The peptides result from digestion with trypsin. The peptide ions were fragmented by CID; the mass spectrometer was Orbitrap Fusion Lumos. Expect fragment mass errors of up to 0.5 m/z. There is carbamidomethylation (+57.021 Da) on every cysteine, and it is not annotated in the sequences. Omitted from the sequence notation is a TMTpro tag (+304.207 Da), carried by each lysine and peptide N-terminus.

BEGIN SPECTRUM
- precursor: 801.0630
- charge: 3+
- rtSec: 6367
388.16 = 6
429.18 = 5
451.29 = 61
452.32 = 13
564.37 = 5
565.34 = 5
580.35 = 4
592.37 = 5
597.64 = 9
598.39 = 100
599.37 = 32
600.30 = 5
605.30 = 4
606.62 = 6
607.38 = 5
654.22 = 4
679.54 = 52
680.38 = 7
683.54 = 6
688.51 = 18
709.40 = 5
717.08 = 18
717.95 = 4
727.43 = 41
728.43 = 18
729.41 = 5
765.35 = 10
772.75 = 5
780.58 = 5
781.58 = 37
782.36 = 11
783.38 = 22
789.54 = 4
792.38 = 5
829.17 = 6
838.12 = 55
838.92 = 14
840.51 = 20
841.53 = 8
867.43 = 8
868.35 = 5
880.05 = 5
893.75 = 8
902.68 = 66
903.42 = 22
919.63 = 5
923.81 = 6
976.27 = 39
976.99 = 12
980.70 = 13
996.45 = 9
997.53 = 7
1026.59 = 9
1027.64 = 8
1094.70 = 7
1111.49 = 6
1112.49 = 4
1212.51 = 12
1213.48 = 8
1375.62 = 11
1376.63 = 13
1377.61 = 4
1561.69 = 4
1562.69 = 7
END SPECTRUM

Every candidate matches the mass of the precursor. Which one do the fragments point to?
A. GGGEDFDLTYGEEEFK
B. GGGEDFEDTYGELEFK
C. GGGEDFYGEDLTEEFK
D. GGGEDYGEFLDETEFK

Which one? B, GGGEDFEDTYGELEFK. Matched ions (b and y): 8 for A, 12 for B, 7 for C and 5 for D.

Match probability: 99%
Peak labels:
y1 451.29
y1 isotope 452.32
y2-H2O 580.35
b9-H2O++ 597.64
y2 598.39
y2 isotope 599.37
b4 605.30
b10-H2O++ 679.54
b10++ 688.51
y3-H2O 709.40
b11++ 717.08
y3 727.43
y3 isotope 728.43
b12++ 781.58
b13++ 838.12
y4 840.51
b6 867.43
b6 isotope 868.35
b14++ 902.68
b15++ 976.27
b7 996.45
b7 isotope 997.53
y6 1026.59
b8 1111.49
b8 isotope 1112.49
b9 1212.51
b9 isotope 1213.48
b10 1375.62
b12 1561.69